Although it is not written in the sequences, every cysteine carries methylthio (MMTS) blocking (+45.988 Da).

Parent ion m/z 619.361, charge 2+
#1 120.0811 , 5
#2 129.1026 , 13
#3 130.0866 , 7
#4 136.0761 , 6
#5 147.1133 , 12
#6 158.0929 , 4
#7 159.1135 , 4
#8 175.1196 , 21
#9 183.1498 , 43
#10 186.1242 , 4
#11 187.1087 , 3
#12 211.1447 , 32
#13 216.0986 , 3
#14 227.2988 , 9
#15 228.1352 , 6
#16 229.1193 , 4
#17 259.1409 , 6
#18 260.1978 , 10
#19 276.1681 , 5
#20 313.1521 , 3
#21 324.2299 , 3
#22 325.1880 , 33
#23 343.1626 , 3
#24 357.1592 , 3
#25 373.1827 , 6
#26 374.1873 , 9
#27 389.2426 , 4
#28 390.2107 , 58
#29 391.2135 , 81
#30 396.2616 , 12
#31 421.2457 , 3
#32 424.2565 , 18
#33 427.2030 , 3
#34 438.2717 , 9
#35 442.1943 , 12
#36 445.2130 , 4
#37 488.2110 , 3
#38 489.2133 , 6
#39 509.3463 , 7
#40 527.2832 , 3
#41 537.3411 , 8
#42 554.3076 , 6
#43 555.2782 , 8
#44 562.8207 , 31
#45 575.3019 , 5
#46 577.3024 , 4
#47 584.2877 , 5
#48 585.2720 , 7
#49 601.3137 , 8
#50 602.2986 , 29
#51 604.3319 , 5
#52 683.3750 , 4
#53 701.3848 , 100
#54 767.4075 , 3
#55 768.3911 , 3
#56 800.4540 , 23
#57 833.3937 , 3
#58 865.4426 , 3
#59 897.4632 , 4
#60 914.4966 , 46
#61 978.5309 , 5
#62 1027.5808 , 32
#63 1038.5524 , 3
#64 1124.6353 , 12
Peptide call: IPLNVPSQELK, 0.99
Intensity explained: 60%
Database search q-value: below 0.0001
Precursor neutral mass: 1236.707 Da
Marked peaks: y1 (147.1133), y2 (260.1978), y3 (389.2426), y5 (604.3319), y6 (701.3848), y7 (800.4540), y8 (914.4966), y9 (1027.5808), y10 (1124.6353), y10 2+ (562.8207), b2 (211.1447), b3 (324.2299), b4 (438.2717), b5 (537.3411), b9 (978.5309), y1-H2O (129.1026), y1-NH3 (130.0866), y6-H2O (683.3750), y8-NH3 (897.4632), y10-NH3 2+ (554.3076), b4-NH3 (421.2457), a2 (183.1498), a5 (509.3463), int(SQ) (216.0986), int(LN) (228.1352), int(PSQ) (313.1521), int(PLN) (325.1880), int(PLNV) (424.2565), int(PSQE) (442.1943), int(PSQEL) (555.2782)

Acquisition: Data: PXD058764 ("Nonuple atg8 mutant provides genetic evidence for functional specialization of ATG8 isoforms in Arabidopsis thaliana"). Species of origin: Arabidopsis thaliana. Sample conditions: strain: Col-0; material: seedlings, 7-day-old; extract: streptavidin pull-down of biotinylated proteins, on-bead trypsin digest. The digestion used trypsin. Instrument: Orbitrap Exploris 480, HCD.